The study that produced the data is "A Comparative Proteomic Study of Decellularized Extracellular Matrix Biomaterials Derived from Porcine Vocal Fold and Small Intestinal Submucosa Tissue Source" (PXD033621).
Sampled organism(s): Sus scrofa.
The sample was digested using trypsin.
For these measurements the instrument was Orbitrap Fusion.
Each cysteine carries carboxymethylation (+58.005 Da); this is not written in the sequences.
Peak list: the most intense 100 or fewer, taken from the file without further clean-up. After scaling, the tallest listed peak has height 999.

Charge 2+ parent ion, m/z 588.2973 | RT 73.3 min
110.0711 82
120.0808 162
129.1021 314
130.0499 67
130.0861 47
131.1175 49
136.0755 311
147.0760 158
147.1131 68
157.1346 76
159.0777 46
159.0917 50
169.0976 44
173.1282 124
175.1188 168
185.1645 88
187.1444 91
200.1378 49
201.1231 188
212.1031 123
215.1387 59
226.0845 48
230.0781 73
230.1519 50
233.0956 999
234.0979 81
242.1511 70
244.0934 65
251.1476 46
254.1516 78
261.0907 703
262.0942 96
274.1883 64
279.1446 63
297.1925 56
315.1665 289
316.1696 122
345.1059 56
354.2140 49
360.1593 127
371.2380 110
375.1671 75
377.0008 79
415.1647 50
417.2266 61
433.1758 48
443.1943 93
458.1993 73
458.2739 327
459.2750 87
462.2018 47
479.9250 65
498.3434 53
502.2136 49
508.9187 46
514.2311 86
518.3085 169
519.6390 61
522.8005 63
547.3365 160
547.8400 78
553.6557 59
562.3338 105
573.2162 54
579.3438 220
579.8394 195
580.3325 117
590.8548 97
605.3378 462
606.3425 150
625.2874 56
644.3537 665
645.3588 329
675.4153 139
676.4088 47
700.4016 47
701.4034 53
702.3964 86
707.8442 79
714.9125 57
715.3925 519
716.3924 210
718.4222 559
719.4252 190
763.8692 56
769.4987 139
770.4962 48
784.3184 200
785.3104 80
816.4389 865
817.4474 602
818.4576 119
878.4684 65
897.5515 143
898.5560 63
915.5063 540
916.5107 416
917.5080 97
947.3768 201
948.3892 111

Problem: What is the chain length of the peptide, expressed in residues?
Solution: 10 amino acid residues.

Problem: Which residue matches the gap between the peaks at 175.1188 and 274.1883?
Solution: Observed difference: 99.0695. Matching residue: valine (V). Residue mass: 99.0684.

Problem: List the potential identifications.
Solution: CVVTAWSPVR
Est. probability: 99%

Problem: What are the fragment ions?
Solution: 159.0917 is immonium W, 173.1282 is internal VT-CO, 175.1188 is y1, 201.1231 is internal VT, 233.0956 is a2, 234.0979 is a2 iso1, 261.0907 is b2, 262.0942 is b2 iso1, 274.1883 is y2, 354.2140 is y3-NH3, 360.1593 is b3, 371.2380 is y3, 443.1943 is b4-H2O, 458.2739 is y4, 459.2750 is y4 iso1, 514.2311 is b5-H2O, 644.3537 is y5, 645.3588 is y5 iso1, 715.3925 is y6, 716.3924 is y6 iso1, 816.4389 is y7, 817.4474 is y7 iso1, 818.4576 is y7 iso2, 915.5063 is y8, 916.5107 is y8 iso1, 917.5080 is y8 iso2

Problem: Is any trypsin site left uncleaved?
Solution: The peptide contains none.

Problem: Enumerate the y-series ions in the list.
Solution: y1, y2, y3, y4, y5, y6, y7 and y8.

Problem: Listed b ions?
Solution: b2 and b3.

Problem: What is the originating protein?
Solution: Prostaglandin F2 receptor negative regulator (A0A8D1GPE4), residues 655 to 664; it is shared, with other genes numbering 16.